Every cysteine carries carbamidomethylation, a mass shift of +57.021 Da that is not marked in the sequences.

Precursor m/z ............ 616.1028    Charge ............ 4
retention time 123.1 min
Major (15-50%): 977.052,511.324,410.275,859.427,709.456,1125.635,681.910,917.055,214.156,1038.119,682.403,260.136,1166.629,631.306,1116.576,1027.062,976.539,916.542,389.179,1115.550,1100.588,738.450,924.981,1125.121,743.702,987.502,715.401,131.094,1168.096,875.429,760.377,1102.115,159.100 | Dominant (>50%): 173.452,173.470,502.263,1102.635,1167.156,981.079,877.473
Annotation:
875.43,y7
131.09,z1 +K
260.14,z2 +E
389.18,z3 +E
502.26,z4 +L
631.31,z5 +E
859.43,z7 +VE
987.50,z8 +K
1100.59,z9 +L
877.47,z15++
976.54,z17++ +VV
1027.06,z18++ +T
1125.12,z20++ +VP
214.16,c2 +VP
410.28,c4 +VP
511.32,c5 +T
709.46,c7 +VV
681.91,c13++
738.45,c14++ +L
916.54,c17++ +KVE
981.08,c18++ +E
Sequence: VPVPTVVRPSALELKVEELEEK, 99%
Mods: none; Calculated monoisotopic mass: 2460.3839 Da; Error: -0.7 ppm; Explained intensity: 50%; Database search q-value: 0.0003; Protein: Formin-like protein 1 (Fmnl1, Q9JL26); Species: Mus musculus; Measured neutral mass: 2460.382 Da; Stretches of unproven order: V1-P2, V3-P4, R8-E13, V16-E17

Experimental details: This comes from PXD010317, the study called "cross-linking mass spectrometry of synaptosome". The biological source of the sample is Mus musculus. Sample details: run type: fraction series; strain: C57BL/6; material: hippocampus; extract: synaptosome fraction; treatment: DSSO cross-linking; fraction: SCX fraction 17. The peptides come from proteins digested with trypsin. Mass spectrometer: LTQ Orbitrap Elite. Fragmentation method: ETD.